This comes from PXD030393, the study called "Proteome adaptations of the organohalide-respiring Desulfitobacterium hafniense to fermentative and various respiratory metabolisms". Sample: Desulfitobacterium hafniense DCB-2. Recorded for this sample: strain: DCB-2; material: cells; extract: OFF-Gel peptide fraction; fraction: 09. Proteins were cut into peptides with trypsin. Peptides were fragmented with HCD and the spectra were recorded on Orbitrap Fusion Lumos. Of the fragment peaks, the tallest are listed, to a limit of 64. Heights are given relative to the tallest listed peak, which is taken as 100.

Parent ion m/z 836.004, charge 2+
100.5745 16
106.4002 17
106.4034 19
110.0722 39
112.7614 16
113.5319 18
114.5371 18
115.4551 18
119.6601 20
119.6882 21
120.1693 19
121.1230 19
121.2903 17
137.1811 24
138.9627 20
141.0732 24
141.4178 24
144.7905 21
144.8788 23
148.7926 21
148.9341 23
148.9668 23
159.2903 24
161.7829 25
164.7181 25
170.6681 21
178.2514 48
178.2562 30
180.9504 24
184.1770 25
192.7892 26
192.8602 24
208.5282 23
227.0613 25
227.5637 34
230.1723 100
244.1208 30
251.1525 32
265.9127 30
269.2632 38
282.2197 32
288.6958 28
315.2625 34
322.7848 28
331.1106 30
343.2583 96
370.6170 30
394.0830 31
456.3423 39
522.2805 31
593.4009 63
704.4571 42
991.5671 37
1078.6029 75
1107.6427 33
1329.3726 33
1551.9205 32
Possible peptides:
1) [+229.1629]-ILHSTADLQSK[+229.1629] (confident, 98%)
Mods: a TMT 6/10/11-plex tag on the N-terminus and a TMT 6/10/11-plex tag on K11; Elemental formula: C68[13C]8H129N17[15N]2O22; Explained intensity: 30%; Cleavages seen: 5 of 10; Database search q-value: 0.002; Protein match: Arsenite methyltransferase (Dhaf_3113, B8G075); Taxon: Desulfitobacterium hafniense; Measured neutral mass: 1669.993 Da; Stretches of unproven order: T5-D7, L8-K11
Assignments:
100.5745 16 unassigned
106.4002 17 unassigned
106.4034 19 unassigned
110.0722 39 imm(H)
112.7614 16 unassigned
113.5319 18 unassigned
114.5371 18 unassigned
115.4551 18 unassigned
119.6601 20 unassigned
119.6882 21 unassigned
120.1693 19 unassigned
121.1230 19 unassigned
121.2903 17 unassigned
137.1811 24 unassigned
138.9627 20 unassigned
141.0732 24 unassigned
141.4178 24 unassigned
144.7905 21 unassigned
144.8788 23 unassigned
148.7926 21 unassigned
148.9341 23 unassigned
148.9668 23 unassigned
159.2903 24 unassigned
161.7829 25 unassigned
164.7181 25 unassigned
170.6681 21 unassigned
178.2514 48 unassigned
178.2562 30 unassigned
180.9504 24 unassigned
184.1770 25 unassigned
192.7892 26 unassigned
192.8602 24 unassigned
208.5282 23 unassigned
227.0613 25 unassigned
227.5637 34 unassigned
230.1723 100 tag ion
244.1208 30 unassigned
251.1525 32 unassigned
265.9127 30 unassigned
269.2632 38 unassigned
282.2197 32 unassigned
288.6958 28 unassigned
315.2625 34 a1
322.7848 28 unassigned
331.1106 30 unassigned
343.2583 96 b1
370.6170 30 unassigned
394.0830 31 unassigned
456.3423 39 b2
522.2805 31 unassigned
593.4009 63 b3
704.4571 42 y4
991.5671 37 y7
1078.6029 75 y8
1107.6427 33 unassigned
1329.3726 33 unassigned
1551.9205 32 unassigned